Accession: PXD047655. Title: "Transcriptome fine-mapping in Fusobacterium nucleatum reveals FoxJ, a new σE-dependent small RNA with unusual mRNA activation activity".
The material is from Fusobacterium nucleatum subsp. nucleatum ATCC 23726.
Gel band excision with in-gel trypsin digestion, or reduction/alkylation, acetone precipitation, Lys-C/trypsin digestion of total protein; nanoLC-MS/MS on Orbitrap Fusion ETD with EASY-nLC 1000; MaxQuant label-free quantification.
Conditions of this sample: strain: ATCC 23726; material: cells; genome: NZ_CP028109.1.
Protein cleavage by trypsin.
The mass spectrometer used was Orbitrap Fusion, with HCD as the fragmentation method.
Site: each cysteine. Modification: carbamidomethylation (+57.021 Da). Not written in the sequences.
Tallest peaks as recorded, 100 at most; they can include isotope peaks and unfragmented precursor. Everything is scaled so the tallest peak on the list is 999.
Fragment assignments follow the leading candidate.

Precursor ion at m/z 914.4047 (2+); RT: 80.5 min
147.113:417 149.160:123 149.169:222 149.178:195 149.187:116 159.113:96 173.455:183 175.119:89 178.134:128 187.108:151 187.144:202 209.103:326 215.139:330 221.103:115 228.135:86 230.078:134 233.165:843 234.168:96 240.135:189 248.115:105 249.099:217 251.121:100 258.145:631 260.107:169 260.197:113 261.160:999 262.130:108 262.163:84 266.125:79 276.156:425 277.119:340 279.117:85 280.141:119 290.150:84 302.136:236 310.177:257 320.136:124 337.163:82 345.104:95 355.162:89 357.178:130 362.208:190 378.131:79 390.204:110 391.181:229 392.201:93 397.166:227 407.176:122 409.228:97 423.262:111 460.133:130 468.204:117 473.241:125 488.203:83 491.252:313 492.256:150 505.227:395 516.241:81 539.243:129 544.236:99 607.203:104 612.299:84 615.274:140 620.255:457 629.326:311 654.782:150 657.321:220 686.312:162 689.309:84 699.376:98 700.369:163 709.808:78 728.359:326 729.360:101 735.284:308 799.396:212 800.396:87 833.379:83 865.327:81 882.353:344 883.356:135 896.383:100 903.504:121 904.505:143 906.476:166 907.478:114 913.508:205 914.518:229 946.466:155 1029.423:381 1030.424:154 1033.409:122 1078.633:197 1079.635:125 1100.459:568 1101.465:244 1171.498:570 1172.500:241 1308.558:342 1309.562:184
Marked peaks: 147.11 y1 +K, 276.16 y2 +E, 391.18 y3 +D, 505.23 y4 +N, 620.26 y5 +D, 735.28 y6 +D, 882.35 y7 +F, 1029.42 y8 +F, 1100.46 y9 +A, 1171.50 y10 +A, 1308.56 y11 +H, 654.78 y11^2, 261.16 b2 +IF, 392.20 b3 +M, 657.32 b5 +QH, 728.36 b6 +A, 799.40 b7 +A, 946.47 b8 +F, 258.15 y2-H2O, 488.20 y4-NH3, 865.33 y7-NH3, 709.81 y12-H2O^2, 233.17 a2, 629.33 a5, 700.37 a6, 209.10 int. HA, 230.08 int. DN, 251.12 int. FM-CO, 260.11 int. MQ, 266.13 int. QH, 279.12 int. FM, 280.14 int. HAA, 290.15 int. AAF, 337.16 int. QHA, 345.10 int. DDN, 378.13 int. FDD, 397.17 int. MQH, 407.18 int. FMQ, 460.13 int. DDND, 468.20 int. MQHA, 544.24 int. FMQH, 234.17 a2 13C, 262.16 b2 13C, 729.36 b6 13C, 800.40 b7 13C, 883.36 y7 13C, 1030.42 y8 13C, 1101.47 y9 13C, 1172.50 y10 13C, 1309.56 y11 13C
Best candidate: IFMQHAAFFDDNDEK (0.99)
Elemental formula: C82H114N20O26S; Calculated monoisotopic mass: 1826.7934 Da; Precursor mass error: +0.8 ppm; Explained intensity: 62%; Bonds covered: 13 of 14; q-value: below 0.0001; Protein: Spermidine/putrescine import ATP-binding protein PotA (potA, Q8RI39); Location: 335-349; Taxon: Fusobacterium nucleatum